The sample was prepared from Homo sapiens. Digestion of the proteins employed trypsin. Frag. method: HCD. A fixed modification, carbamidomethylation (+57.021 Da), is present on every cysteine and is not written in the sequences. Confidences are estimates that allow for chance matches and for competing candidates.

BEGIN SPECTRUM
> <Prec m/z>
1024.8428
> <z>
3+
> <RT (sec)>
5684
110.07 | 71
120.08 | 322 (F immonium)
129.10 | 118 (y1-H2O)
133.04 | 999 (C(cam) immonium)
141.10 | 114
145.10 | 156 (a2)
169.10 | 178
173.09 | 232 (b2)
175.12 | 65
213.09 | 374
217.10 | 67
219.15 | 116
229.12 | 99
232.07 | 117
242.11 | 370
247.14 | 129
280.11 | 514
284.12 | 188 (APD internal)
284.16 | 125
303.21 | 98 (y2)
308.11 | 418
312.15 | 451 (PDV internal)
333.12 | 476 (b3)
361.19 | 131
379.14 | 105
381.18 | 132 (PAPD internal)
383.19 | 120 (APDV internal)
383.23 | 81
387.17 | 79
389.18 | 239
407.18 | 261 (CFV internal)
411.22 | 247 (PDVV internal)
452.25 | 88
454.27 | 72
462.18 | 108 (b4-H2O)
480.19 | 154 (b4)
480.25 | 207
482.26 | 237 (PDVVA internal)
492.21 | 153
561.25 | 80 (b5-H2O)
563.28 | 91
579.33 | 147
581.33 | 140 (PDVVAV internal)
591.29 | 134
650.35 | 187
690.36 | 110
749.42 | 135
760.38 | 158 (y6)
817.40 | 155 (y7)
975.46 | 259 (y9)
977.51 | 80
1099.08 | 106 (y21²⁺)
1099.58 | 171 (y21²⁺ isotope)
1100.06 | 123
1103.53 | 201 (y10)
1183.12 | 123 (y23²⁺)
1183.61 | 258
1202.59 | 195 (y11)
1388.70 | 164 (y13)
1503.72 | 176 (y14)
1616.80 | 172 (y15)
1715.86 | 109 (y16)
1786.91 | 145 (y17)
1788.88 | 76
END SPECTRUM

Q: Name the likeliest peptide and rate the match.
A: {"TACFVEPAPDVVAVLDSVVQGTGPACERK": 0.99}

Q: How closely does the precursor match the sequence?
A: The calculated m/z equals 1024.8425; accordingly, the error equals +0.3 ppm.

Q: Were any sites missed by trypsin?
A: The chain stayed uncut after R28, which makes 1.

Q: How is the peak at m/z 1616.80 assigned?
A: The peak at m/z 1616.80 is the ion y15, which here means the last 15 residues (LDSVVQGTGPACERK), charge 1+.